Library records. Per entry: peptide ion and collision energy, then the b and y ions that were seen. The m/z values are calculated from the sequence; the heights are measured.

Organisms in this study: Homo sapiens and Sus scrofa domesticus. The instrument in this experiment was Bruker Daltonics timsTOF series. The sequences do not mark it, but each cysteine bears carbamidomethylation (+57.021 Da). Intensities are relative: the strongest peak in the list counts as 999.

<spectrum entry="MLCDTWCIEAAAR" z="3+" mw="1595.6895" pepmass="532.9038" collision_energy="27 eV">
<peak_mz>246.156 317.193 388.230 405.162 517.273 621.237 630.357 790.388 967.347</peak_mz>
<abundance>999 474 422 663 301 413 207 413 362</abundance>
<annotation>"y2" "y3" "y4" "b3" "y5" "b5" "y6" "y7" "b7"</annotation>
</spectrum>

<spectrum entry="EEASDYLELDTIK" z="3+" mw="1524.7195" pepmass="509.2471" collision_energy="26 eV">
<peak_mz>330.130 476.271 532.189 589.356 695.252 718.398 808.336 831.482 1109.573</peak_mz>
<abundance>228 195 378 999 298 400 242 84 206</abundance>
<annotation>"b3" "y4" "b5" "y5" "b6" "y6" "b7" "y7" "y9"</annotation>
</spectrum>

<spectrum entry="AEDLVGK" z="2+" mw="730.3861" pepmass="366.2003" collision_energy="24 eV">
<peak_mz>201.087 204.134 303.203 316.114 416.287 531.314 660.356</peak_mz>
<abundance>396 557 402 63 362 396 999</abundance>
<annotation>"b2" "y2" "y3" "b3" "y4" "y5" "y6"</annotation>
</spectrum>

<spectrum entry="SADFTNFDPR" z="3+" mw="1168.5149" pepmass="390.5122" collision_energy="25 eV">
<peak_mz>272.172 274.103 387.199 421.172 534.267 648.310 783.331</peak_mz>
<abundance>999 380 238 289 289 206 128</abundance>
<annotation>"y2" "b3" "y3" "b4" "y4" "y5" "b7"</annotation>
</spectrum>

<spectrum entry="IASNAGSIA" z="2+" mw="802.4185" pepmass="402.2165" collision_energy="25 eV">
<peak_mz>386.203 457.241 514.262 601.294 714.378</peak_mz>
<abundance>999 437 520 375 395</abundance>
<annotation>"b4" "b5" "b6" "b7" "b8"</annotation>
</spectrum>